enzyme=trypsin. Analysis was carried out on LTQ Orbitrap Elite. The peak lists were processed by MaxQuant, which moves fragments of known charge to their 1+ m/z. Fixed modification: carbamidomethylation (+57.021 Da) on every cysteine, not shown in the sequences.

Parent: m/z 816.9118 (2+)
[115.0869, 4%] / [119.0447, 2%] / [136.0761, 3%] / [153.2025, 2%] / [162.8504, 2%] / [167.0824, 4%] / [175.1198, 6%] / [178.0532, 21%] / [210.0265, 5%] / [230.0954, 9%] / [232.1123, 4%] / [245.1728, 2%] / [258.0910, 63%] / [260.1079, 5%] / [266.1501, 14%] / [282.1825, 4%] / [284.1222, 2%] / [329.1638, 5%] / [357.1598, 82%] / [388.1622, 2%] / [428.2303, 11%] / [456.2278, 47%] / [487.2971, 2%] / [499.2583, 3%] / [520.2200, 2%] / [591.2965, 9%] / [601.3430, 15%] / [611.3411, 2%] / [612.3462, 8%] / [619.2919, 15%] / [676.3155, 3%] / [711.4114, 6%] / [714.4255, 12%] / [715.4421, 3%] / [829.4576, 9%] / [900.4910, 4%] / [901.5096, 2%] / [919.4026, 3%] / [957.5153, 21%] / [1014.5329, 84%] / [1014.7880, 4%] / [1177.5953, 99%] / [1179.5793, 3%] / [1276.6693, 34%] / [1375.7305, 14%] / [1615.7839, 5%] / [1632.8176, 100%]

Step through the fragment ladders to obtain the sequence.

Precursor m/z 816.9118 at 2+ works out to 1631.809 Da neutral mass.

y-ion series, C-terminus onward, starting at 19.018 (water plus a proton):
y1 175.1198: +156.1020 = R
y 601.3430: +426.2232 = an unresolved gap
y 714.4255: +113.0825 = L/I
y 829.4576: +115.0321 = D
y 900.4910: +71.0334 = A
y 957.5153: +57.0243 = G
y 1014.5329: +57.0176 = G
y 1177.5953: +163.0624 = Y
y 1276.6693: +99.0740 = V
y 1375.7305: +99.0612 = V
Difference between MH+ and the last y ion: 257.09 = a gap consistent with C(+57.02) + P, or E + Q

b ladder, read from the N-terminal end, beginning with a proton (1.007):
b2 258.0910: +257.0837 = a gap consistent with C(+57.02) + P, or E + Q
b3 357.1598: +99.0688 = V
b4 456.2278: +99.0680 = V
b5 619.2919: +163.0641 = Y
b6 676.3155: +57.0236 = G
b 919.4026: +243.0871 = a gap consistent with D + Q, or E + N, or G + W

That gives (257.0837 Da)VVYGGADL(426.2232 Da)R; these steps do not settle the rest. I and L are not distinguished.

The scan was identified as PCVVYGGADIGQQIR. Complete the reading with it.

PC(+57.02) weighs 257.083, for the gap of 257.0837.
GQQI weighs 426.223, for the gap of 426.2232.
Total: 1631.809 Da calculated, 1631.809 Da from the precursor.

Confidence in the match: 99%
What each peak is: 136.0761 (imm. Y), 175.1198 (y(1)), 230.0954 (a(2)), 232.1123 (internal CV-28), 258.0910 (b(2)), 260.1079 (internal CV), 329.1638 (a(3)), 357.1598 (b(3)), 428.2303 (a(4)), 456.2278 (b(4)), 499.2583 (y(10)-17(2+)), 591.2965 (a(5)), 601.3430 (y(5)), 619.2919 (b(5)), 676.3155 (b(6)), 714.4255 (y(6)), 829.4576 (y(7)), 900.4910 (y(8)), 919.4026 (b(9)), 957.5153 (y(9)), 1014.5329 (y(10)), 1177.5953 (y(11)), 1276.6693 (y(12)), 1375.7305 (y(13)), 1632.8176 (precursor)